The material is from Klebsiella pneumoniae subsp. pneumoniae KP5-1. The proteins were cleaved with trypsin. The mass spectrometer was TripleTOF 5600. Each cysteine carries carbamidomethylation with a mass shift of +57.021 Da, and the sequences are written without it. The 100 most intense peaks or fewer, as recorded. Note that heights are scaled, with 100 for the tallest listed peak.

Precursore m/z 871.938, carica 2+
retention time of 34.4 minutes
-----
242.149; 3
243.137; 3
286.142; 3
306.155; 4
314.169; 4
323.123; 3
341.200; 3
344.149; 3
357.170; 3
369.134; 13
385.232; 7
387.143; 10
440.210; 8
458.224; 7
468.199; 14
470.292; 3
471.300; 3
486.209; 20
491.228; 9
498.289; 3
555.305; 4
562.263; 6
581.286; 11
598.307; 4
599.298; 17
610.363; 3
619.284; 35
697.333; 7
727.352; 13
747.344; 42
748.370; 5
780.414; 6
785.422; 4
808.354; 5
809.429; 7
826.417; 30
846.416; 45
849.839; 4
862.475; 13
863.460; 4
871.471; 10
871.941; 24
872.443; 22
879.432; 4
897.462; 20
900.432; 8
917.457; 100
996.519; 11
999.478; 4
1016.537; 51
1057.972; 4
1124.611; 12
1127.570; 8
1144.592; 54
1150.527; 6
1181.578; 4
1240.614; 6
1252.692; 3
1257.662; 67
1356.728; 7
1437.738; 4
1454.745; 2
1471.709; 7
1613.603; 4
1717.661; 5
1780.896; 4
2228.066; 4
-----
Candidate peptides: {"EAADVLQVAVQGANAMR": "confident, 99%"}
Modifications: none
Elemental formula: C72H123N23O25S
Calculated mass: 1741.8781 Da
Intensity explained: 84%
Bond coverage: 12 of 16
Stretches of unproven order: E1-A3, N14-A15, M16-R17
Labelled peaks:
917.457  y9
1257.662  y12
1144.592  y11
1016.537  y10
846.416  y8
747.344  y7
619.284  y6
826.417  b8
871.941  parent++
872.443  parent++ 13C
486.209  b5
897.462  b9
599.298  b6
468.199  b5-H2O
727.352  b7
369.134  b4-H2O
1124.611  b11
581.286  b6-H2O
996.519  b10
387.143  b4
491.228  y4
1127.570  y11-NH3
900.432  y9-NH3
1356.728  y13
809.429  b8-NH3
458.224  a5
1471.709  y14
562.263  y5
1240.614  y12-NH3
1181.578  b12
306.155  y2
879.432  b9-H2O
999.478  y10-NH3
863.460  parent-NH3++
1437.738  b15
242.149  int(LQ)
357.170  int(AADV)
1252.692  b13
1454.745  y14-NH3